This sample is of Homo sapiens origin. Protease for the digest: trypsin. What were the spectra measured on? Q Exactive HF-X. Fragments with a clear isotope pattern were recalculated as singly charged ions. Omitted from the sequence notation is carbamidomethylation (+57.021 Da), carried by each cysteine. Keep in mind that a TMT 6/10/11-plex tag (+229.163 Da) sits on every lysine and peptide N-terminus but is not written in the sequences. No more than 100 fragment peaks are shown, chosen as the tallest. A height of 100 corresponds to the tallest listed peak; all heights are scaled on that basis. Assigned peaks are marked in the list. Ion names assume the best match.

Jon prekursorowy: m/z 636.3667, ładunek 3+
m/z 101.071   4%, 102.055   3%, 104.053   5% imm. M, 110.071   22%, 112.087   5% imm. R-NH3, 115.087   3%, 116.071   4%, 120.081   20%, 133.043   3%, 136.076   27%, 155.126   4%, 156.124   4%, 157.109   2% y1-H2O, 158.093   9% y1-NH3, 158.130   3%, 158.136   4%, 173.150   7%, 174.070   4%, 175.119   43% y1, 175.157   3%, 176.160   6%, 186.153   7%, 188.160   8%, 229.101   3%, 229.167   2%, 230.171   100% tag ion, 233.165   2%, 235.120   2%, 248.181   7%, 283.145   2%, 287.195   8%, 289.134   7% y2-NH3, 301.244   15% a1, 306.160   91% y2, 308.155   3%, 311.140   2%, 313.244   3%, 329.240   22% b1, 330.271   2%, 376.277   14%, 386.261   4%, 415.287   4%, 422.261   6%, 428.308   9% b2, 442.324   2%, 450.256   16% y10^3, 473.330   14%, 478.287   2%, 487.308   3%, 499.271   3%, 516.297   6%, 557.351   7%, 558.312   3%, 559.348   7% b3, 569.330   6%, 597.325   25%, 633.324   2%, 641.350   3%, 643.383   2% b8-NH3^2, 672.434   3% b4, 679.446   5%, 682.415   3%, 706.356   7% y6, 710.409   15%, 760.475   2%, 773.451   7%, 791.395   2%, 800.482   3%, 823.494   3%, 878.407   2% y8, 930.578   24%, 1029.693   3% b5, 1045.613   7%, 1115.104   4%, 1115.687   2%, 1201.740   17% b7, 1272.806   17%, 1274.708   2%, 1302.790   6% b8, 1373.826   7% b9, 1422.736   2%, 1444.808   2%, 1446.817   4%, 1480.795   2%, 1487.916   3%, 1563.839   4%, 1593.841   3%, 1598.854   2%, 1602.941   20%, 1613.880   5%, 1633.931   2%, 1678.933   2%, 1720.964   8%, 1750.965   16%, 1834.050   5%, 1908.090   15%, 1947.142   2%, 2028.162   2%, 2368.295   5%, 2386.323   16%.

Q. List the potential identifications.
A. VVMLKGDTALDMR
Confidence in the match: 0.99